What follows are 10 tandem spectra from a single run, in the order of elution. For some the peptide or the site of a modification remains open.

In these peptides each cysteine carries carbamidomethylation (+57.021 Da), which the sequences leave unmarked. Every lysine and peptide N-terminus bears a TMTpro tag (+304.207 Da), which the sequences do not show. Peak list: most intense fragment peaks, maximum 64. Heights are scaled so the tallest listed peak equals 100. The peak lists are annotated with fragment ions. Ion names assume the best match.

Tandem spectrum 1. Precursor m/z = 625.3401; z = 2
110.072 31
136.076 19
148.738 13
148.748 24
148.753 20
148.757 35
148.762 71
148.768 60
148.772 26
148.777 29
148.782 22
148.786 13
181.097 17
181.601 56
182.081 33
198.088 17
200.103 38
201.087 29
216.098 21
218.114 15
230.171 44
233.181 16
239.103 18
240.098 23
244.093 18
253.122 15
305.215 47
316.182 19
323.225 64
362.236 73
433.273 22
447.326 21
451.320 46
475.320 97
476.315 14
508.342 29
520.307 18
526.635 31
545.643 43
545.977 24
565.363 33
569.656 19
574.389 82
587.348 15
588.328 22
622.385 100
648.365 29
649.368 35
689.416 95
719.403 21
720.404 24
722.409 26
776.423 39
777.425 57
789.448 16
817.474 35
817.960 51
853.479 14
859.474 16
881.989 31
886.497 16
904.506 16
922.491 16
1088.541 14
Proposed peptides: no confident match

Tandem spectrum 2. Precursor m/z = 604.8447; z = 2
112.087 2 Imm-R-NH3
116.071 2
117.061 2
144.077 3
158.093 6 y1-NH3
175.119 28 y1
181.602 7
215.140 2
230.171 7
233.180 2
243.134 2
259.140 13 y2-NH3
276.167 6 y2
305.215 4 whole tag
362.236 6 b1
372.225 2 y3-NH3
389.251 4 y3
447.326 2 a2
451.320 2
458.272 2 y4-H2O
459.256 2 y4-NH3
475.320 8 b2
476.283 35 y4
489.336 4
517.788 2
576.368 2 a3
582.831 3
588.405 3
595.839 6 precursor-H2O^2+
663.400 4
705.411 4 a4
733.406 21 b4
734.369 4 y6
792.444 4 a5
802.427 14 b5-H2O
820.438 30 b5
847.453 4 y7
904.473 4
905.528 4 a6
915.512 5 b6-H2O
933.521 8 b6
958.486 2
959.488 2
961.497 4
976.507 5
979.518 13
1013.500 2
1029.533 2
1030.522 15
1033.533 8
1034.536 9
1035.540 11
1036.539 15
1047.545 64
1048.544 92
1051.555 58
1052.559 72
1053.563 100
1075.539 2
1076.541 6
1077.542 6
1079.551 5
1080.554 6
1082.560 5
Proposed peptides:
#1 GLEESITR, 90%
Intensity explained: 29% | Bonds covered: 6 of 7

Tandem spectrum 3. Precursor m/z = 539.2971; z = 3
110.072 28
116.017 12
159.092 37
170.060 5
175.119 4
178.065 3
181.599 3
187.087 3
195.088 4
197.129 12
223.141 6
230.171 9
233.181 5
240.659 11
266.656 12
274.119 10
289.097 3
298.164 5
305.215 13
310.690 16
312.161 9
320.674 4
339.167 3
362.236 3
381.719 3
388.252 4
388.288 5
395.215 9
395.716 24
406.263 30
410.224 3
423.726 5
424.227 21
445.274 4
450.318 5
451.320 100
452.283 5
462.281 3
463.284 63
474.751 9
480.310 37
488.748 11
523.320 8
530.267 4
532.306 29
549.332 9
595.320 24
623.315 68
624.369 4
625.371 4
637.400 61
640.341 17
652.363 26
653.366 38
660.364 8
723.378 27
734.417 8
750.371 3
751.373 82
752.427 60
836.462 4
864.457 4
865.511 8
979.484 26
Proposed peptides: no reliable match

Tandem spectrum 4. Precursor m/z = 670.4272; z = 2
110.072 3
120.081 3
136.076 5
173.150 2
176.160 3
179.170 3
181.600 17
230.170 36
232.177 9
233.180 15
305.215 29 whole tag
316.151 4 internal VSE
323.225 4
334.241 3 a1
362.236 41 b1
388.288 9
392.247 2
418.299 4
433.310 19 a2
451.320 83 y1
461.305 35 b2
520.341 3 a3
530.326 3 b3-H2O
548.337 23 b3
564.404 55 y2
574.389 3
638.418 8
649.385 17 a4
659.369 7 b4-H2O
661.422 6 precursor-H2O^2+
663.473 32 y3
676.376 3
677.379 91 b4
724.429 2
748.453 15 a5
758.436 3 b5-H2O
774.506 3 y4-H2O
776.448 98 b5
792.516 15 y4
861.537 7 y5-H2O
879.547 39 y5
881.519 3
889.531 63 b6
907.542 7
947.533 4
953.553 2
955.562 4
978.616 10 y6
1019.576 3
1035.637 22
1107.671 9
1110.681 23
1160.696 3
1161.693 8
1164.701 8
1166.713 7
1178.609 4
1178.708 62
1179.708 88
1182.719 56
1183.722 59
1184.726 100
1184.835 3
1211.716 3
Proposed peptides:
#1 GVSEVLK, 85%
#2 GVSEVIK, 5%
The sequence fits with Ile and with Leu.
Intensity explained: 54% | Bonds covered: 6 of 6

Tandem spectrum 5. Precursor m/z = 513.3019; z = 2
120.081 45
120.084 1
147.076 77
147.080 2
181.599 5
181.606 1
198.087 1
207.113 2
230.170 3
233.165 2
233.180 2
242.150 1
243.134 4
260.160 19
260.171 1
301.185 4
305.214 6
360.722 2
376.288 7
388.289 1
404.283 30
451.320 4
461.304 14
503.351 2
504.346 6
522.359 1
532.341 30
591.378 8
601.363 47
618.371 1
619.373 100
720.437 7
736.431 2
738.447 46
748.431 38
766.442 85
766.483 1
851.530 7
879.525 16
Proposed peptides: no confident match

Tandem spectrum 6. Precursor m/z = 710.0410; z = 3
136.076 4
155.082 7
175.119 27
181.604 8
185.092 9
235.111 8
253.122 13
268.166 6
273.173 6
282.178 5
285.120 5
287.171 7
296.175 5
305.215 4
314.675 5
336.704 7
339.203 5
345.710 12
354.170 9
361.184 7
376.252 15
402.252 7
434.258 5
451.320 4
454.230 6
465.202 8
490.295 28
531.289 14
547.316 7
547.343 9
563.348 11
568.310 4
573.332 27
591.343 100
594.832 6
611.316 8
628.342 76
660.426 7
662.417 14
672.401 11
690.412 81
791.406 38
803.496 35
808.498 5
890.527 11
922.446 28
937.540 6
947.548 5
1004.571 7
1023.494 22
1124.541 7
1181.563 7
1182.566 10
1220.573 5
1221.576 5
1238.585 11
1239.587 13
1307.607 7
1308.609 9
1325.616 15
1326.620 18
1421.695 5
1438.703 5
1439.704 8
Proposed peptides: no confident match

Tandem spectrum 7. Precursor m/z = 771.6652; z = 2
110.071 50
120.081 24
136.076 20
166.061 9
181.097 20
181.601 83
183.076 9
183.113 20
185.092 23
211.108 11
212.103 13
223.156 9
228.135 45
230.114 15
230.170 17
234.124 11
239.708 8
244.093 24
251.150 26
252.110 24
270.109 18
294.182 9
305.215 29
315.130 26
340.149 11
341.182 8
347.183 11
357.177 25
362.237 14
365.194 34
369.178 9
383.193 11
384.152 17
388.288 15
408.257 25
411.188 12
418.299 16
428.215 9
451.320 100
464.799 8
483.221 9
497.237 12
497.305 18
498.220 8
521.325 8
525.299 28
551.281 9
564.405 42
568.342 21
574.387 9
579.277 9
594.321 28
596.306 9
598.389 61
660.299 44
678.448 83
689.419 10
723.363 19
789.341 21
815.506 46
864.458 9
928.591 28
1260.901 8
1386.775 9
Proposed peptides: no confident match

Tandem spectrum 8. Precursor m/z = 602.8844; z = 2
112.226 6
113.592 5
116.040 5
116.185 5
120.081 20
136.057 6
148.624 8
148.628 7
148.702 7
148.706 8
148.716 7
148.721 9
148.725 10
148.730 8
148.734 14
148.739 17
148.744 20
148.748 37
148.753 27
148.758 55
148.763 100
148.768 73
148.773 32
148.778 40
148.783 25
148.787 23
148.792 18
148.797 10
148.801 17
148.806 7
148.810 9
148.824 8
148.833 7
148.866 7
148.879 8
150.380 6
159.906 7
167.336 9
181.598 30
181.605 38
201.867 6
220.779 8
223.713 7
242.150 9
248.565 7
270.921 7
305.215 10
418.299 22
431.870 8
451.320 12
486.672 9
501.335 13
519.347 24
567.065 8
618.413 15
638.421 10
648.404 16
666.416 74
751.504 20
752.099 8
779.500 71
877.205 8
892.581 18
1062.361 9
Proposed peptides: not identified

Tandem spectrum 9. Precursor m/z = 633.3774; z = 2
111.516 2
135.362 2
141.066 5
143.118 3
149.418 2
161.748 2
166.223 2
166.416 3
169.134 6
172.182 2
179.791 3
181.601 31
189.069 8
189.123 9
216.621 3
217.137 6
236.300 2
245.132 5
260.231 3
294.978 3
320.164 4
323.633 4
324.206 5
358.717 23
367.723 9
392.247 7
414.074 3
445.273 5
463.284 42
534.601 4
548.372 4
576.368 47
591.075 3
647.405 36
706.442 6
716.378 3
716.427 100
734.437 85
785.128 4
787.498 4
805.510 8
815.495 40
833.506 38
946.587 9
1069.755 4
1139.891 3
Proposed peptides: no peptide assigned

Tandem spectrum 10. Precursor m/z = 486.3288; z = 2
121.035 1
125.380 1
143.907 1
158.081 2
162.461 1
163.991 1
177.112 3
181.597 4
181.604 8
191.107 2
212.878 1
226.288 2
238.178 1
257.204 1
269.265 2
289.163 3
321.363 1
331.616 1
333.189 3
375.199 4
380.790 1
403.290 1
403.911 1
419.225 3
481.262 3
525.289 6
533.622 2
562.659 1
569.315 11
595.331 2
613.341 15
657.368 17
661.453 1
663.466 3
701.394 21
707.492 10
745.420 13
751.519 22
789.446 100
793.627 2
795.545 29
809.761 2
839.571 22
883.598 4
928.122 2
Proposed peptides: unidentified

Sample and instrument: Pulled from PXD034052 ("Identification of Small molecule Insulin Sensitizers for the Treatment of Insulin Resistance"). Species sampled: Mus musculus. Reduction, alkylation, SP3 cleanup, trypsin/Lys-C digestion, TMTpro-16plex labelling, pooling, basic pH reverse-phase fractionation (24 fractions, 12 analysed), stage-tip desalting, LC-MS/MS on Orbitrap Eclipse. Experimental condition: multiplex: pooled TMTpro-16plex channels of mixed experimental conditions. Proteins were digested with trypsin. Spectra were acquired by HCD fragmentation; the instrument was Orbitrap Eclipse.